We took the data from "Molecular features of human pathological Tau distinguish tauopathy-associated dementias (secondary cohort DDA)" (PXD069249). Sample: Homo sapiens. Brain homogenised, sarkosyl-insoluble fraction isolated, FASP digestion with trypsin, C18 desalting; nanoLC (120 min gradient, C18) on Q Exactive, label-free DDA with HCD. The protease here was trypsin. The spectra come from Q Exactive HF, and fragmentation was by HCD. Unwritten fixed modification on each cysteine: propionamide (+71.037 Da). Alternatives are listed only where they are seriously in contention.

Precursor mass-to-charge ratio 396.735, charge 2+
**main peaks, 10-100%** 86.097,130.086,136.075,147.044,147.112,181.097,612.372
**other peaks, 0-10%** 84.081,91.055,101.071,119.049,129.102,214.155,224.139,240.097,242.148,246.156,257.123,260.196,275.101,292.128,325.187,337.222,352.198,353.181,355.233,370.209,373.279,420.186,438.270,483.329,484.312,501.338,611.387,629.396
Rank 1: FGSQLIK - 0.99
Mods: none | Calculated monoisotopic mass: 791.4541 Da | Intensity explained: 36% | Cleavages seen: 4 of 6 | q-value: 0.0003 | From protein: Beta-alanine-activating enzyme (AASDH, Q4L235) | Protein positions: 296-302 | Observed mass: 791.455 Da
Annotation: 84.08 (immonium K-NH3) | 86.10 (immonium L/I) | 101.07 (immonium Q) | 129.10 (y1-H2O) | 130.09 (y1-NH3) | 147.11 (y1) | 260.20 (y2) | 292.13 (b3) | 355.23 (int(QLI)) | 373.28 (y3) | 420.19 (b4) | 483.33 (y4-H2O) | 484.31 (y4-NH3) | 501.34 (y4)